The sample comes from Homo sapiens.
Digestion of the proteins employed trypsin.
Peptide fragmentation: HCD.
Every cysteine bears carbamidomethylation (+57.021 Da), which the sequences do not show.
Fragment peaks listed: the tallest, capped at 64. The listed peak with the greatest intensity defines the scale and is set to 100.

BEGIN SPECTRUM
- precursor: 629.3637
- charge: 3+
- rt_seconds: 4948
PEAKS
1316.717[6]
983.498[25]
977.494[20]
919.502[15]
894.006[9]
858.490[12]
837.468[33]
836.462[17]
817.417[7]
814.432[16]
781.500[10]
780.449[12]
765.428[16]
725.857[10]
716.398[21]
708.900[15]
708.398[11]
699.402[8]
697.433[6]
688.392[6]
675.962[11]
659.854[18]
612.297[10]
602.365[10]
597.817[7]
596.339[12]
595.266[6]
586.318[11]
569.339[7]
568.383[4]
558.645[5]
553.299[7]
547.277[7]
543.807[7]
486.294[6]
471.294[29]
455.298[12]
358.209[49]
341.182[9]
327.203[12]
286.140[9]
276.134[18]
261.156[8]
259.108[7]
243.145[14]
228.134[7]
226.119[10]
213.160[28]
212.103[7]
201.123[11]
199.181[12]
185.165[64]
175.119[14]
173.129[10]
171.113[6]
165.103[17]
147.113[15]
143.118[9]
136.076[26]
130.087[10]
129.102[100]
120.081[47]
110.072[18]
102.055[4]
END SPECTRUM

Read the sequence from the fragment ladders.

The precursor ion (m/z 629.3637, charge 3+) has a neutral mass of 1885.069 Da.

y series | from C-terminus | start H2O + H+ (19.018):
y1 147.113: +128.095 = K
y2 261.156: +114.043 = N
y3 358.209: +97.053 = P
y4 471.294: +113.085 = L/I
y5 586.318: +115.024 = D
y6 699.402: +113.084 = L/I
y7 814.432: +115.030 = D
y8 977.494: +163.062 = Y
From the last y ion up to MH+: 908.58 = unidentified residues

The b series goes from the N-terminus, and its starting value is a proton (1.007):
b2 213.160: +212.153 = maybe L/I + V; order not shown
b3 327.203: +114.043 = N
b4 455.298: +128.095 = K
b5 568.383: +113.085 = L/I
b(n) 781.500: +213.117 = maybe G + R, or N + V; order not shown

b 781.500 plus y 977.494 differs from the neutral mass plus two protons by 128.09 = K

Combined: {212.153}NKL{213.117}KYDLDLPNK. These steps give only the mass of each gap. L stands for leucine or isoleucine, which have the same mass.

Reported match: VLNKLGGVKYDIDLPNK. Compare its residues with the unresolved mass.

212.153 Da is VL, whose residues add up to 212.152.
213.117 Da is GGV, whose residues add up to 213.111.
Total: 1885.067 Da calculated, 1885.069 Da from the precursor.

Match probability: 99%
What each peak is: 129.102 (y1-H2O), 130.087 (y1-NH3), 136.076 (imm(Y)), 143.118 (int(LG-CO)), 147.113 (y1), 171.113 (int(LG)), 185.165 (a2), 212.103 (int(PN)), 213.160 (b2), 228.134 (int(LN)), 243.145 (y2-H2O), 261.156 (y2), 327.203 (b3), 341.182 (y3-NH3), 358.209 (y3), 455.298 (b4), 471.294 (y4), 553.299 (y9²⁺), 558.645 (y15³⁺), 568.383 (b5), 586.318 (y5), 596.339 (y16³⁺), 659.854 (y12²⁺), 699.402 (y6), 708.398 (b13²⁺), 708.900 (b13²⁺ 13C), 716.398 (y13²⁺), 780.449 (y14²⁺), 781.500 (b8), 814.432 (y7), 837.468 (y15²⁺), 894.006 (y16²⁺), 977.494 (y8)